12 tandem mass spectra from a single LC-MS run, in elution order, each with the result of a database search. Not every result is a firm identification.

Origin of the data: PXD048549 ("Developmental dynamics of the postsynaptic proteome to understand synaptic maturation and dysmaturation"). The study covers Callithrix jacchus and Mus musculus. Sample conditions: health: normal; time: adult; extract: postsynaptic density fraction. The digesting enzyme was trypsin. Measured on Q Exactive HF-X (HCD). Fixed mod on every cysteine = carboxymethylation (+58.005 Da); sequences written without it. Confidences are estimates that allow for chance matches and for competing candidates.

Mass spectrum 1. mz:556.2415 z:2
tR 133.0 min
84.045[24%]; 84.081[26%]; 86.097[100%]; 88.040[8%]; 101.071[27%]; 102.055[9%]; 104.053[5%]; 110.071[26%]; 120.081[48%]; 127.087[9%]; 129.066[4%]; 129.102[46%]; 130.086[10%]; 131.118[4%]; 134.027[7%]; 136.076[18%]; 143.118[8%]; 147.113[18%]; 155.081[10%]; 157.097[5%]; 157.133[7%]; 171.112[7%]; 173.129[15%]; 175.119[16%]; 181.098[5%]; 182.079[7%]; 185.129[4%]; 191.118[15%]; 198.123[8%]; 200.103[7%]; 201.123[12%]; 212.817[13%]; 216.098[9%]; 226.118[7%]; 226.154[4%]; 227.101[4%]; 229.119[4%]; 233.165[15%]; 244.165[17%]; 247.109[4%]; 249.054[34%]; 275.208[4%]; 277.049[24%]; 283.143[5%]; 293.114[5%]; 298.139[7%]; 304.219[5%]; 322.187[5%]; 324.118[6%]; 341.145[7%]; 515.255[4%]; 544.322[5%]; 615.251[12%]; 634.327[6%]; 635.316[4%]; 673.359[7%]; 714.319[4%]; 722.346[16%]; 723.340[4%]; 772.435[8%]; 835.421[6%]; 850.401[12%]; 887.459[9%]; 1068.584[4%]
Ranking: {"DCLSNYNPK": "85%", "another sequence or form": "15%"}
Ions assigned: {"84.081": "immonium K-NH3", "86.097": "immonium L/I", "88.040": "a1", "129.102": "y1-H2O", "130.086": "y1-NH3", "136.076": "immonium Y", "147.113": "y1", "226.154": "y2-H2O", "244.165": "y2", "249.054": "a2", "277.049": "b2", "635.316": "y5", "722.346": "y6"}

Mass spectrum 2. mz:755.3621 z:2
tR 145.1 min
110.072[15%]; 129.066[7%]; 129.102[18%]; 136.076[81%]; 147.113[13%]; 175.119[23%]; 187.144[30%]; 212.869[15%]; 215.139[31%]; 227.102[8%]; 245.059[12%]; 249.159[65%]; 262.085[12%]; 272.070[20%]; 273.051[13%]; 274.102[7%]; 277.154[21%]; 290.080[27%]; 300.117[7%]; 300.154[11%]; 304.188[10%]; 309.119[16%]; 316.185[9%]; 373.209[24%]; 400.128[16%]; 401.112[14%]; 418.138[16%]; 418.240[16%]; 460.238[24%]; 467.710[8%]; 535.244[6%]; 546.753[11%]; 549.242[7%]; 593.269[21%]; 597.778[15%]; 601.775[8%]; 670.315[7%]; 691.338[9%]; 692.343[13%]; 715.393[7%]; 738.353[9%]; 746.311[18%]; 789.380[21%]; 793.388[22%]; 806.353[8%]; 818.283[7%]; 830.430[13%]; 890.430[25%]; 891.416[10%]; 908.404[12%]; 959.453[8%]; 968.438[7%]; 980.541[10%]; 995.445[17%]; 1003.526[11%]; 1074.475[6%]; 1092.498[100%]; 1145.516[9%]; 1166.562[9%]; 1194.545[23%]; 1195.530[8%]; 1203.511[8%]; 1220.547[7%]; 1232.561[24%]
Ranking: {"TLTPEECQQFKK": "65%", "another sequence or form": "35%"}
Ions assigned: {"129.102": "y1-H2O", "147.113": "y1", "187.144": "a2", "215.139": "b2", "316.185": "b3", "549.242": "y8(2+)", "597.778": "y9(2+)", "968.438": "y7", "1194.545": "y9"}

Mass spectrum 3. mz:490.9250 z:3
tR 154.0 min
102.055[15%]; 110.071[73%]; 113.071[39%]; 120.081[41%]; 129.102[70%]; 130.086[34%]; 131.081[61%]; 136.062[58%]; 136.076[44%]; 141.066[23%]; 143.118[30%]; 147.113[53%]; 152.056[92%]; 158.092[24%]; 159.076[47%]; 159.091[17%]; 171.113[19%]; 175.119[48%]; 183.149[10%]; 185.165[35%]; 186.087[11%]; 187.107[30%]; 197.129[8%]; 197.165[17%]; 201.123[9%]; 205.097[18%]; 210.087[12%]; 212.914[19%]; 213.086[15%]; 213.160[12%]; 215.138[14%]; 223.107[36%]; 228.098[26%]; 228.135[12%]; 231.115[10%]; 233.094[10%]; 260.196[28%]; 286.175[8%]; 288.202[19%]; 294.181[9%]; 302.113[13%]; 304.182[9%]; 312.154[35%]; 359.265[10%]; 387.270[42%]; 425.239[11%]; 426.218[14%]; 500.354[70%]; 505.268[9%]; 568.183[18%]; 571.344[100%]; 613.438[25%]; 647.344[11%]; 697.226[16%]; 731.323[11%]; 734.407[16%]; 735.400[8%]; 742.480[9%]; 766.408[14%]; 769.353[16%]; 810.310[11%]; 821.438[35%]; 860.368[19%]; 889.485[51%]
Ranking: {"ASDAVHPNNYLIR selected as M+1": "50%", "another sequence or form": "50%"}
Ions assigned: {"110.071": "immonium H", "131.081": "a2", "136.076": "immonium Y", "141.066": "b2-H2O", "158.092": "y1-NH3", "159.076": "b2", "175.119": "y1", "288.202": "y2", "505.268": "y8-NH3(2+)", "647.344": "y11-H2O(2+)", "889.485": "y7"}

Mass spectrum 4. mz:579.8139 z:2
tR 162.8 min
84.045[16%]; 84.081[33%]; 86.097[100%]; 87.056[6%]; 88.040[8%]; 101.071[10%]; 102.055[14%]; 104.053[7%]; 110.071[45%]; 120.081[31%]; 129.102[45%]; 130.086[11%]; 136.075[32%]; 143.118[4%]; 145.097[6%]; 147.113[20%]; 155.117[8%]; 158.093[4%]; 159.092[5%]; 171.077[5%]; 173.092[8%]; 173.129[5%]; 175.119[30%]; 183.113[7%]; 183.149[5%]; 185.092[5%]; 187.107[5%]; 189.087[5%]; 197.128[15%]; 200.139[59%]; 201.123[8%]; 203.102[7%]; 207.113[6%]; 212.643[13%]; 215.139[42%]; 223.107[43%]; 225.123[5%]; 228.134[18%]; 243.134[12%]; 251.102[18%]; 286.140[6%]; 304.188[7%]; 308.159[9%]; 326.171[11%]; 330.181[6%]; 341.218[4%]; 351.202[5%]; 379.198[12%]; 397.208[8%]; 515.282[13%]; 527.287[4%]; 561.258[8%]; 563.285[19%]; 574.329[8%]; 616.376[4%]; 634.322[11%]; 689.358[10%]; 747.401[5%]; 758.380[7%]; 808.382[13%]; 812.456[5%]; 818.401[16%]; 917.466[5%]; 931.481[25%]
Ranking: {"NILEDTQAVR": "90%"}
Ions assigned: {"84.045": "immonium E-H2O", "86.097": "immonium L/I", "87.056": "a1", "88.040": "immonium D", "101.071": "immonium Q", "102.055": "immonium E", "158.093": "y1-NH3", "175.119": "y1", "200.139": "a2", "228.134": "b2", "341.218": "b3", "574.329": "y5", "689.358": "y6", "818.401": "y7", "931.481": "y8"}

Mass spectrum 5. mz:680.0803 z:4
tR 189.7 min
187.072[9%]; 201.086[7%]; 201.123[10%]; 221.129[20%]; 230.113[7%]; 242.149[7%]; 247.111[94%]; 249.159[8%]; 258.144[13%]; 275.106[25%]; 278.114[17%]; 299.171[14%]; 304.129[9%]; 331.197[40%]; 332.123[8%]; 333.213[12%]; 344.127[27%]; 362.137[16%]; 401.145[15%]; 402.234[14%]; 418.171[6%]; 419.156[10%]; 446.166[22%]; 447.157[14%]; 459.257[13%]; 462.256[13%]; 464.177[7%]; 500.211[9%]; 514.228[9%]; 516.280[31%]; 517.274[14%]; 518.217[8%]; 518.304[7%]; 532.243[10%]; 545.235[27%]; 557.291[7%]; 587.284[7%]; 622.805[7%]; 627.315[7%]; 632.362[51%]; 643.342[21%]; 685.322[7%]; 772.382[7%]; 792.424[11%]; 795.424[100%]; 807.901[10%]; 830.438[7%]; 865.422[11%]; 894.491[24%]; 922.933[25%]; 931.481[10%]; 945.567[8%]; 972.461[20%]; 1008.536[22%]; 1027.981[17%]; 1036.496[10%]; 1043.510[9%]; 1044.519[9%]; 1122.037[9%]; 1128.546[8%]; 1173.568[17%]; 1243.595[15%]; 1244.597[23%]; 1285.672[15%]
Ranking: {"CLSIGIQVDDAEEPEKTGENKAPSK selected as M+1": "98%"}
Ions assigned: {"247.111": "a2", "258.144": "int SIG", "275.106": "b2", "299.171": "int GIQ", "331.197": "y3", "344.127": "b3-H2O", "362.137": "b3", "402.234": "y4", "514.228": "b5-H2O", "532.243": "b5", "627.315": "b6-H2O", "643.342": "y12(2+)", "772.382": "y14(2+)", "807.901": "y15(2+)", "830.438": "y8", "865.422": "y16(2+)", "922.933": "y17(2+)", "931.481": "y9", "972.461": "b18(2+)", "1036.496": "y19(2+)", "1285.672": "y12"}

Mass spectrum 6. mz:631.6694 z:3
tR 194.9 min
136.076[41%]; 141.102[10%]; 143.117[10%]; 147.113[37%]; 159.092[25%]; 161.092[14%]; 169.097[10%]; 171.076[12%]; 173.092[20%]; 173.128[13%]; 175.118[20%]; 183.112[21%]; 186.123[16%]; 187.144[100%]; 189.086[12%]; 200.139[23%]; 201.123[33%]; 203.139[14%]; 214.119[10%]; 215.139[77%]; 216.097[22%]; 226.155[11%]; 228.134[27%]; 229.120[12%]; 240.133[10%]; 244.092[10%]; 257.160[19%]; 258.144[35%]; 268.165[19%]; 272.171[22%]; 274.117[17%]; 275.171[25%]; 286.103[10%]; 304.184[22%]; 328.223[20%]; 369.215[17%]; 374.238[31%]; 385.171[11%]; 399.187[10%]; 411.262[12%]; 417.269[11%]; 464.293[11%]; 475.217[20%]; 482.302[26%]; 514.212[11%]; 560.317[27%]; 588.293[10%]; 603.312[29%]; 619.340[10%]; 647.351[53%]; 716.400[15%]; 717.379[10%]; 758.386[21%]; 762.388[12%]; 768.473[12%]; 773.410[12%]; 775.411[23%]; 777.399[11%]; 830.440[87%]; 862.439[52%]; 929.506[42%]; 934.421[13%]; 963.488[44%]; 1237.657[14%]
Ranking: {"KPTEFIGGVTSQSWVQK selected as M+1": "99%"}
Ions assigned: {"147.113": "y1", "159.092": "immonium W", "214.119": "int GGV", "226.155": "b2", "228.134": "int IGG", "257.160": "y2-H2O", "258.144": "y2-NH3", "275.171": "y2", "374.238": "y3", "475.217": "int PTEF", "560.317": "y4", "603.312": "b5", "647.351": "y5", "716.400": "b6", "758.386": "y6-NH3", "773.410": "b7", "775.411": "y6", "830.440": "b8", "862.439": "y7", "929.506": "b9", "963.488": "y8"}

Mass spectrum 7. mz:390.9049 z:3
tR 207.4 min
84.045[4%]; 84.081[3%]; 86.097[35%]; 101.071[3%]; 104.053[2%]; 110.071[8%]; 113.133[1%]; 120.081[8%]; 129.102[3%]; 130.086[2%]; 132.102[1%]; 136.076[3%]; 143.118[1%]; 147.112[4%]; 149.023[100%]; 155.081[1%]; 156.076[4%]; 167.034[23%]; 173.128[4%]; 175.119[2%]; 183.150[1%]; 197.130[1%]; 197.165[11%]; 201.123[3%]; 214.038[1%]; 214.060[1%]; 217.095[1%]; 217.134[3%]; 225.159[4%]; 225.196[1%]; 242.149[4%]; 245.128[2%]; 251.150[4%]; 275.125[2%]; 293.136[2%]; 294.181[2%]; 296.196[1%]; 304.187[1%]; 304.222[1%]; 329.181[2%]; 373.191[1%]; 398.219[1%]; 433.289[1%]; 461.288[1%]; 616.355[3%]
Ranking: {"LSLQLPILHH": "55%", "another sequence or form": "45%"}
Ions assigned: {"84.045": "immonium Q-NH3", "86.097": "immonium L/I", "101.071": "immonium Q", "110.071": "immonium H", "156.076": "y1", "173.128": "a2", "201.123": "b2", "275.125": "y2-H2O", "293.136": "y2", "296.196": "b3-H2O", "329.181": "int SLQ", "461.288": "int PILH", "616.355": "y5"}

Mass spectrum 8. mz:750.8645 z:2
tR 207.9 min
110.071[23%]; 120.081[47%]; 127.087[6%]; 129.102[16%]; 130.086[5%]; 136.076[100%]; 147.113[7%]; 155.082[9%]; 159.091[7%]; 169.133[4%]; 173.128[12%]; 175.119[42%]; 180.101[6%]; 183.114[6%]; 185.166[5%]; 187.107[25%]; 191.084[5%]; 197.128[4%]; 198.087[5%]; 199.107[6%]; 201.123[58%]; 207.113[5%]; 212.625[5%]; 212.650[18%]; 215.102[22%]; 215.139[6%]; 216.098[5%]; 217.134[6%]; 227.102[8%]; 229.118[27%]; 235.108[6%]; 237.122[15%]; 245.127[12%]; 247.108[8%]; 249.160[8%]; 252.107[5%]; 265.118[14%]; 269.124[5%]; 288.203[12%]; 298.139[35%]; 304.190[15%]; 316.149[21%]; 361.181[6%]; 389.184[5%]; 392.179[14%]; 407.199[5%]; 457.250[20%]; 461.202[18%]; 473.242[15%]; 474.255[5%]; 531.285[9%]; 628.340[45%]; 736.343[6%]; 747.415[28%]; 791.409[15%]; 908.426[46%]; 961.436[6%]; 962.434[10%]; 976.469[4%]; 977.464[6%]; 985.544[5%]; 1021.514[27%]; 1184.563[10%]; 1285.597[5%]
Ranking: {"DVTYICPFTGAVR selected as M+1": "99%"}
Ions assigned: {"120.081": "immonium F", "136.076": "immonium Y", "173.128": "int VT-CO", "175.119": "y1", "183.114": "int VT-H2O", "187.107": "a2", "201.123": "int VT", "215.102": "b2", "217.134": "int PF-CO", "237.122": "int TY-CO", "245.127": "int PF", "247.108": "int TY-H2O", "265.118": "int TY", "298.139": "b3-H2O", "316.149": "b3", "461.202": "b4-H2O", "747.415": "y7", "908.426": "y8", "1021.514": "y9", "1184.563": "y10"}

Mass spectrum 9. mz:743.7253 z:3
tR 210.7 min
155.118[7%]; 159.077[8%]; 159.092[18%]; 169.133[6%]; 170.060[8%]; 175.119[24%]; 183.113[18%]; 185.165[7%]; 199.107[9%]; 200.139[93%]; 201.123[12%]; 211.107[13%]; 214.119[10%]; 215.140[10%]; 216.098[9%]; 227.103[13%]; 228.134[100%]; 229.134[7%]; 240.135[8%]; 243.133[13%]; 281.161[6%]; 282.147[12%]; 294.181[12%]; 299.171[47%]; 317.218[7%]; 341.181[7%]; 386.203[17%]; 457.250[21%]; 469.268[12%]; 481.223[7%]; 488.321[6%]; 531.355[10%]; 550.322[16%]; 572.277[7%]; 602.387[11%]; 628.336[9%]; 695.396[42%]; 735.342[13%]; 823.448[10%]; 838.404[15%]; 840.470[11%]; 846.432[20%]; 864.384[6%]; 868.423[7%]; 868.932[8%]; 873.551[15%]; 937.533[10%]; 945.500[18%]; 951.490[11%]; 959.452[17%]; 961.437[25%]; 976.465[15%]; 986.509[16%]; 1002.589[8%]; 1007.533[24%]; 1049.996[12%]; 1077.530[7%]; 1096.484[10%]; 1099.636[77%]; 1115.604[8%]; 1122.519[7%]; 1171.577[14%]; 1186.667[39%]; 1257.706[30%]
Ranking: {"IGSHITGGDIYGIVNEN(deam)SLIR": "50%", "IGSHITGGDIYGIVN(deam)ENSLIR": "40%"}
Localization is not certain.
Ions assigned (best match): {"175.119": "y1", "240.135": "b3-H2O", "488.321": "y4", "838.404": "b9", "846.432": "y7", "945.500": "y8", "951.490": "b10", "986.509": "y18(2+)", "1115.604": "y10", "1171.577": "b12"}

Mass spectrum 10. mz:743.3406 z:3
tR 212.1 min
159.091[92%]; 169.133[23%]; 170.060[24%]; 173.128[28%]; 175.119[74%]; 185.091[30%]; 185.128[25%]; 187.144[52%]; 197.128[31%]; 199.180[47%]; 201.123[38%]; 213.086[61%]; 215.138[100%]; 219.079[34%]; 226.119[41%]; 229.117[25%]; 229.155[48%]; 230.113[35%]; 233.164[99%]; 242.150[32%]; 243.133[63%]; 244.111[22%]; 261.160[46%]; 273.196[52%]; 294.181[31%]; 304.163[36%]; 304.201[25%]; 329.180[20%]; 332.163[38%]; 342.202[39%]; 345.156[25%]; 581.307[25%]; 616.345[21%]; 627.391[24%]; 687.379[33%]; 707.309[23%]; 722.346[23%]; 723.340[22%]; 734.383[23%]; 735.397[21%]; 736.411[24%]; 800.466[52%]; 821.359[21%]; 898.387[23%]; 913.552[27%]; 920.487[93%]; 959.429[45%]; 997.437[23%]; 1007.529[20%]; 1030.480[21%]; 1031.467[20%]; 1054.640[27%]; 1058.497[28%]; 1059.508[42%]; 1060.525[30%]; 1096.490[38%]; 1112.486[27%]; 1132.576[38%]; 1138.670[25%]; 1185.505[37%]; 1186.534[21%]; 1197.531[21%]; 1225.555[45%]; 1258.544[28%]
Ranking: {"WGTIEVEN(deam)TTHCEFAYLR": "85%", "another sequence or form": "15%"}
Ions assigned: {"159.091": "immonium W", "175.119": "y1", "244.111": "b2", "345.156": "b3", "707.309": "y11(2+)", "821.359": "y13(2+)", "959.429": "y7", "1031.467": "b9", "1096.490": "y8", "1197.531": "y9"}

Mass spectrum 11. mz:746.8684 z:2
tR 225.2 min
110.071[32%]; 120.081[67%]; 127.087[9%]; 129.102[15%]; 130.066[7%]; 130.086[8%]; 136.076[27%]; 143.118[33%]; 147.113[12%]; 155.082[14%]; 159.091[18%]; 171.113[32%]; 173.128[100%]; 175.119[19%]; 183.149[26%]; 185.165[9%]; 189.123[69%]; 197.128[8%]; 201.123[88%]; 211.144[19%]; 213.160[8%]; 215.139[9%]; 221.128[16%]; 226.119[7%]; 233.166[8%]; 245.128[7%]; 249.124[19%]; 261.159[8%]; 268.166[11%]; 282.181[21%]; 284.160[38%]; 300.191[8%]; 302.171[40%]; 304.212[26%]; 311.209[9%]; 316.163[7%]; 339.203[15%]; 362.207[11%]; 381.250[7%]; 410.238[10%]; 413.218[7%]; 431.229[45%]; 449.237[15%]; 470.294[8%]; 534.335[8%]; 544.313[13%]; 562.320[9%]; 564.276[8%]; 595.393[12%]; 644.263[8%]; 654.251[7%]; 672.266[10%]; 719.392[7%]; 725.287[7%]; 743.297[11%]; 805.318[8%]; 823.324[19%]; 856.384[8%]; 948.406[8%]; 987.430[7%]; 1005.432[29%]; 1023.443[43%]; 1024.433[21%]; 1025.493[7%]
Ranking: {"SITFLCGDAGPLAVA": "85%", "another sequence or form": "15%"}
Ions assigned: {"120.081": "immonium F", "127.087": "int GP-CO", "155.082": "int GP", "171.113": "y2-H2O", "173.128": "a2", "183.149": "int PL-CO", "189.123": "y2", "197.128": "int IT-H2O", "201.123": "b2", "211.144": "int PL", "215.139": "int IT", "221.128": "int TF-CO", "226.119": "int AGP", "233.166": "int FL-CO", "249.124": "int TF", "261.159": "int FL", "268.166": "int GPL", "282.181": "int PLA", "284.160": "b3-H2O", "302.171": "b3", "339.203": "int AGPL", "362.207": "int ITF", "381.250": "int PLAV", "431.229": "b4-H2O", "449.237": "b4", "470.294": "y5", "544.313": "b5-H2O", "562.320": "b5", "948.406": "b9-H2O", "1005.432": "b10-H2O", "1023.443": "b10"}

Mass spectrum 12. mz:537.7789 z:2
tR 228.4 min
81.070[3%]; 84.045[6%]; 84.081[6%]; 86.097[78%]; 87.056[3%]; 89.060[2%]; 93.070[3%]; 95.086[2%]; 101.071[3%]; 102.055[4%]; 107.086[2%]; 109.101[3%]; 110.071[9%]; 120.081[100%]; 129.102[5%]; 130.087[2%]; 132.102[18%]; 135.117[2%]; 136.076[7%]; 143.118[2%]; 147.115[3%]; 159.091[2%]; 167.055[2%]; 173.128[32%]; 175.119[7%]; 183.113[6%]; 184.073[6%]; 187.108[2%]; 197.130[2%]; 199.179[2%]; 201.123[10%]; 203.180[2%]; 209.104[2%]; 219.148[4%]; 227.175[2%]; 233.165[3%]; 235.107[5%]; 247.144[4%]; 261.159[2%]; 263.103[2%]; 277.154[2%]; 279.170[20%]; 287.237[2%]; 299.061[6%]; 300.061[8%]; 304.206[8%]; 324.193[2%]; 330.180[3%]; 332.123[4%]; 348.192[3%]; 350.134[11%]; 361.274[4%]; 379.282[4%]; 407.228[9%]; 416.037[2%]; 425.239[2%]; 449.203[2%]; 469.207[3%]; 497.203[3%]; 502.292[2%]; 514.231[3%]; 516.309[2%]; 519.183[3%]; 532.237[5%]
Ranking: {"SIFSDFVFL": "90%"}
Ions assigned: {"86.097": "immonium L/I", "120.081": "immonium F", "132.102": "y1", "173.128": "a2", "183.113": "b2-H2O", "201.123": "b2", "219.148": "int FV-CO", "235.107": "int FS", "247.144": "int FV", "261.159": "y2-H2O", "263.103": "int DF", "279.170": "y2", "330.180": "b3-H2O", "332.123": "int FSD-H2O", "348.192": "b3", "350.134": "int FSD", "449.203": "int SDFV", "497.203": "int FSDF", "532.237": "b5-H2O"}